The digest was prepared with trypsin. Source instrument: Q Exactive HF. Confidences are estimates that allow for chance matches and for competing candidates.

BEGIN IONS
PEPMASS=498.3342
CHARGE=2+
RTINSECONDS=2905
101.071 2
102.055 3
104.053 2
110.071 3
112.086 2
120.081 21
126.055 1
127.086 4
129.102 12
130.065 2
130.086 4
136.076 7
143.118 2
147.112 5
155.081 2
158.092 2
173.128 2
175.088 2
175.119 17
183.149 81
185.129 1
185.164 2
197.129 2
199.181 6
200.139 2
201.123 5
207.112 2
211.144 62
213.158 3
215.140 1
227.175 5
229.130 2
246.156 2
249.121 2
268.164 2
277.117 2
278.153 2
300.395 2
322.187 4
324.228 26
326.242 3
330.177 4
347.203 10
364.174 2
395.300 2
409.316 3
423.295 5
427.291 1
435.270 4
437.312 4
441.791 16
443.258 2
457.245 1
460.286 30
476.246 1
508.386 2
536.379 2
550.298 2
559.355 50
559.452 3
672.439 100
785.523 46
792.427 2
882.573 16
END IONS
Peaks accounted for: y6 672.439, a2 183.149, b2 211.144, y5 559.355, y7 785.523, y4 460.286, b3 324.228, y1 175.119, y8²⁺ 441.791, y8 882.573, y3 347.203, int. IL-CO 199.181, int. PILV 423.295, int. IL 227.175, b4 437.312, y3-NH3 330.177, int. LV 213.158, a4 409.316, int. ILV 326.242, int. LV-CO 185.164, y4-NH3 443.258, y1-NH3 158.092, a5 508.386, y2 246.156, y2-NH3 229.130, b5 536.379, int. LT-H2O 197.129, imm(R-NH3) 112.086, int. LVLT 427.291, int. LT 215.140
Assignment: LPILVLTAR
ID confidence: 0.99
Calculated monoisotopic mass: 994.6539 Da; Explained intensity: 82%; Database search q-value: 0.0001; Stretches of unproven order: none